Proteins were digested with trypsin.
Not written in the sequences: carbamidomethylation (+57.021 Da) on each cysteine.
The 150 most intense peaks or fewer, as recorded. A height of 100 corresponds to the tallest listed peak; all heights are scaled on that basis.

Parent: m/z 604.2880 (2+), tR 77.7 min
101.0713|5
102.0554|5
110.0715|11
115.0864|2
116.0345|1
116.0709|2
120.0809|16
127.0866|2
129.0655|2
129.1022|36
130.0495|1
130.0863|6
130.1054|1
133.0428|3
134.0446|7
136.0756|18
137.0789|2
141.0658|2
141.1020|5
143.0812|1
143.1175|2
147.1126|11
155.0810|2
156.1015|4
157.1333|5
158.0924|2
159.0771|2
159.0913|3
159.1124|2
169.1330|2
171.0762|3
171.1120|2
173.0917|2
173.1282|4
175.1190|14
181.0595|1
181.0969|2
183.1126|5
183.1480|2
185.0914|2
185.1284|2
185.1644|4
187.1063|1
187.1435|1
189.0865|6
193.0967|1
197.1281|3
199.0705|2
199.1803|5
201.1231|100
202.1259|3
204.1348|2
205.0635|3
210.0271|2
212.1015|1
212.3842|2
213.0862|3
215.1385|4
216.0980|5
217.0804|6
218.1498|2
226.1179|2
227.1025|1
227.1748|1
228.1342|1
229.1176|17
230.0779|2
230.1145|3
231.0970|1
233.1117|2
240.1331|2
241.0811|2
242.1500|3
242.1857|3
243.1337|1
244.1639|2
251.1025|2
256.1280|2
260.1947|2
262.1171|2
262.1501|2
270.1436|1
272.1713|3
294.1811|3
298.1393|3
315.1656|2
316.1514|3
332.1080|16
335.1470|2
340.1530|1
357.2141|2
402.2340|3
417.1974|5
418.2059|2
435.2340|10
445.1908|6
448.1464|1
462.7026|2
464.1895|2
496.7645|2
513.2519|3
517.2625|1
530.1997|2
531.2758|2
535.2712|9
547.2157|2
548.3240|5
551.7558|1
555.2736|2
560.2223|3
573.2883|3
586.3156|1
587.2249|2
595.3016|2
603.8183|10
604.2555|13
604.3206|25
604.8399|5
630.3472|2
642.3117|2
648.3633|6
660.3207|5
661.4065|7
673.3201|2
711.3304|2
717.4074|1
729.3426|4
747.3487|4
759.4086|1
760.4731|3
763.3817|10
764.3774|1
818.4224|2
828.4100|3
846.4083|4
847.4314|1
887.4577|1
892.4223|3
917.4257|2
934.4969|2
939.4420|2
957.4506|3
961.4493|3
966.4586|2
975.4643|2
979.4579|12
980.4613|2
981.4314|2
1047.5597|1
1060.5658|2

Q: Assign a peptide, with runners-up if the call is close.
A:
#1 DISEDLKSSVD (99%)

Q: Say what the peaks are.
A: 201.1231 -> a2; 229.1176 -> b2; 332.1080 -> int(SED); 979.4579 -> y9; 763.3817 -> y7; 535.2712 -> y5; 134.0446 -> y1; 445.1908 -> b4; 648.3633 -> y6; 102.0554 -> immonium E; 417.1974 -> a4; 298.1393 -> b3-H2O; 957.4506 -> b9-H2O; 402.2340 -> int(KSSV); 316.1514 -> b3; 892.4223 -> y8; 202.1259 -> a2 13C; 961.4493 -> y9-H2O; 560.2223 -> b5; 357.2141 -> int(DLK); 980.4613 -> y9 13C; 630.3472 -> y6-H2O; 975.4643 -> b9; 233.1117 -> y2; 116.0345 -> y1-H2O; 517.2625 -> y5-H2O